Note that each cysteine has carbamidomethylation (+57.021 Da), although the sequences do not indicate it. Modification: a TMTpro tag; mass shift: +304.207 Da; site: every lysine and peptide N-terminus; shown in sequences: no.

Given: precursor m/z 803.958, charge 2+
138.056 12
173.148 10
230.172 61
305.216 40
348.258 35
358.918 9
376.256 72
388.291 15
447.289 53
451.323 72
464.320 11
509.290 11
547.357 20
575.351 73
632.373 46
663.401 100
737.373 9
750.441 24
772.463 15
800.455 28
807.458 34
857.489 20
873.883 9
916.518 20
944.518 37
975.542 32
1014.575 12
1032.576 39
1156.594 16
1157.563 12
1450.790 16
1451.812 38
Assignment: AAQGPAGSPDK - 99%
Cleavages seen: 8 of 10; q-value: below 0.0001; From protein: SRC kinase signaling inhibitor 1 (Srcin1, Q9QWI6); Organism: Mus musculus; Precursor neutral mass: 1605.901 Da; Residues whose order the peaks leave open: P5-A6, P9-D10
Fragment ions: 305.216 cleaved tag, 348.258 a1, 376.256 b1, 447.289 b2, 451.323 y1, 547.357 a3, 575.351 b3, 632.373 b4, 663.401 y3, 750.441 y4, 772.463 a6, 800.455 b6, 807.458 y5, 857.489 b7, 916.518 a8, 944.518 b8, 975.542 y7, 1014.575 y8-H2O, 1032.576 y8, 1156.594 b10

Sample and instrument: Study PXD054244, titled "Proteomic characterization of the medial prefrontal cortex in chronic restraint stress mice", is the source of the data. Species sampled: Mus musculus. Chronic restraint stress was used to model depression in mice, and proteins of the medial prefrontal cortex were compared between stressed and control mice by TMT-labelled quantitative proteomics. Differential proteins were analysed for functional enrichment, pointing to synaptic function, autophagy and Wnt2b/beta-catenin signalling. Experimental condition: material: medial prefrontal cortex. Protein cleavage by trypsin. Data acquired on Orbitrap Fusion Lumos.